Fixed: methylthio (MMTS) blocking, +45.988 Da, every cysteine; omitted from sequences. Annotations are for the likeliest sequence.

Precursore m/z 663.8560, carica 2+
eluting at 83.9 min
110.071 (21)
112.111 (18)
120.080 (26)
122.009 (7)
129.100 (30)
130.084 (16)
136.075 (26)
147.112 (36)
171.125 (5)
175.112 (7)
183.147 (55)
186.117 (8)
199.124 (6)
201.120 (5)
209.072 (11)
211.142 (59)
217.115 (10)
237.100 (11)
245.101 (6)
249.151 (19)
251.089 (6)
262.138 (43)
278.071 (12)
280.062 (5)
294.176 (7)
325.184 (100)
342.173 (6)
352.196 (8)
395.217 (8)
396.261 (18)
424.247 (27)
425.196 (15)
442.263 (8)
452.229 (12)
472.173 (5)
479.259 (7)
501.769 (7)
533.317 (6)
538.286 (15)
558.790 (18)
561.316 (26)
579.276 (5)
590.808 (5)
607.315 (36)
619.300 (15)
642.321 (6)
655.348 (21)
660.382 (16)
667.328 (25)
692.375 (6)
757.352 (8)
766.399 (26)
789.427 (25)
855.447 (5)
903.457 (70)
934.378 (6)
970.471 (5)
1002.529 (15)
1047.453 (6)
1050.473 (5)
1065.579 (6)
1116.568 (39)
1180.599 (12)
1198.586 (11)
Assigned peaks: [(147.112, "y1 +K"), (262.138, "y2 +D"), (425.196, "y3 +Y"), (538.286, "y4 +L"), (667.328, "y5 +E"), (766.399, "y6 +V"), (903.457, "y7 +H"), (452.229, "y7²⁺"), (1002.529, "y8 +V"), (501.769, "y8²⁺"), (1116.568, "y9 +N"), (558.790, "y9²⁺"), (211.142, "b2 +(+26)-LA"), (325.184, "b3 +N"), (561.316, "b5 +VH"), (660.382, "b6 +V"), (789.427, "b7 +E"), (395.217, "b7²⁺"), (1065.579, "b9 +LY"), (1180.599, "b10 +D"), (590.808, "b10²⁺"), (130.084, "y1-NH3"), (112.111, "a1"), (183.147, "a2"), (533.317, "a5"), (655.348, "prec-NH3²⁺"), (479.259, "internal-HVEL"), (110.071, "immonium H"), (136.075, "immonium Y")]
Likeliest peptide: (+26)-LANVHVELYDK
Assignment confidence: 0.40
Could also be: other 0.60
Precursor neutral mass: 1325.697 Da

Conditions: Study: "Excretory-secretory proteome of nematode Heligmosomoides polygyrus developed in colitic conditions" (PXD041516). Origin (species): Heligmosomoides polygyrus bakeri. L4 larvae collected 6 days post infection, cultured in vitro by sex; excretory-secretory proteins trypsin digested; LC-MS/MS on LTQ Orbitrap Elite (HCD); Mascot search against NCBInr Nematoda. Recorded for this sample: material: excretory-secretory products; time: L4 stage (6 days post infection). The protease here was trypsin. The mass spectrometer used for acquisition was LTQ Orbitrap Elite.